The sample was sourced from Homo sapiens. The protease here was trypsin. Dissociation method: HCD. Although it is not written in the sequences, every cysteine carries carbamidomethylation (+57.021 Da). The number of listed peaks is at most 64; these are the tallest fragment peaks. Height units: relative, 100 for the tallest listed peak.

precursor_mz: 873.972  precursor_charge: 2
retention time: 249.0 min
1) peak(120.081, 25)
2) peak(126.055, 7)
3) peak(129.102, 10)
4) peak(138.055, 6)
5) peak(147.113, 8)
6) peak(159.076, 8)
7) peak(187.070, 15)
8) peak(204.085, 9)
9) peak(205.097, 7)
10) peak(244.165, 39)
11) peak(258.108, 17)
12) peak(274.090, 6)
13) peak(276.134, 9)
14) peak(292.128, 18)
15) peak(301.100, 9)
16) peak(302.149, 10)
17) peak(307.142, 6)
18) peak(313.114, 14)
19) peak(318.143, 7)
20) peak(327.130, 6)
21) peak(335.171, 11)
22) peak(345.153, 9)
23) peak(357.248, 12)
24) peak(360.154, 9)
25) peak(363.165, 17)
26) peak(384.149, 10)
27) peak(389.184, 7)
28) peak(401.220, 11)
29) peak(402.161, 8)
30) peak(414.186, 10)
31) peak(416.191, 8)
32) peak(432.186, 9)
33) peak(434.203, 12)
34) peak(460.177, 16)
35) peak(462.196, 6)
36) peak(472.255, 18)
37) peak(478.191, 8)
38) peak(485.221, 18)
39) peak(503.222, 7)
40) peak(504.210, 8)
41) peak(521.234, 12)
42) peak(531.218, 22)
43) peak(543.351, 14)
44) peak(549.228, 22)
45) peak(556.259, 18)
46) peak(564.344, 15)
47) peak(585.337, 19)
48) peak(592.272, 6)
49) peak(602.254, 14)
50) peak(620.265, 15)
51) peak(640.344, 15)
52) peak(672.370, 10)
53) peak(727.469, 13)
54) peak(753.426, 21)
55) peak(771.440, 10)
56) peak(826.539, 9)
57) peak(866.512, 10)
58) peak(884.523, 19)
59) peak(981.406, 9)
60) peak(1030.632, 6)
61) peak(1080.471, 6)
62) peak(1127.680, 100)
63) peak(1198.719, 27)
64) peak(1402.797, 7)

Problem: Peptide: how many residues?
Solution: Residues: 18.

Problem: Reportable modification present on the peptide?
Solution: No modifications to list.

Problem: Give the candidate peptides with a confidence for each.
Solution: ADASGFAPGFVALSVLPK [0.99]

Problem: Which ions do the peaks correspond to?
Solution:
m/z 120.081: imm(F)
m/z 129.102: y1-H2O
m/z 147.113: y1
m/z 159.076: a2
m/z 187.070: b2
m/z 205.097: internal GF
m/z 244.165: y2
m/z 258.108: b3
m/z 276.134: internal GFA
m/z 292.128: internal SGF
m/z 302.149: internal PGF
m/z 327.130: b4-H2O
m/z 357.248: y3
m/z 363.165: internal ASGF
m/z 384.149: b5-H2O
m/z 401.220: internal PGFV
m/z 402.161: b5
m/z 472.255: internal PGFVA
m/z 521.234: a6
m/z 531.218: b6-H2O
m/z 543.351: y5
m/z 549.228: b6
m/z 564.344: y11^2
m/z 585.337: internal PGFVAL
m/z 592.272: a7
m/z 602.254: b7-H2O
m/z 620.265: b7
m/z 727.469: y7
m/z 826.539: y8
m/z 1030.632: y10
m/z 1127.680: y11
m/z 1198.719: y12
m/z 1402.797: y14

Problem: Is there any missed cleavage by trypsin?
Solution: No, none.

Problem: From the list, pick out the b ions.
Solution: b2, b3, b5, b6 and b7.

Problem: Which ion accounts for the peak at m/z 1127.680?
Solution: What appears at m/z 1127.680 is y11, namely the last 11 residues (PGFVALSVLPK), charge 1+.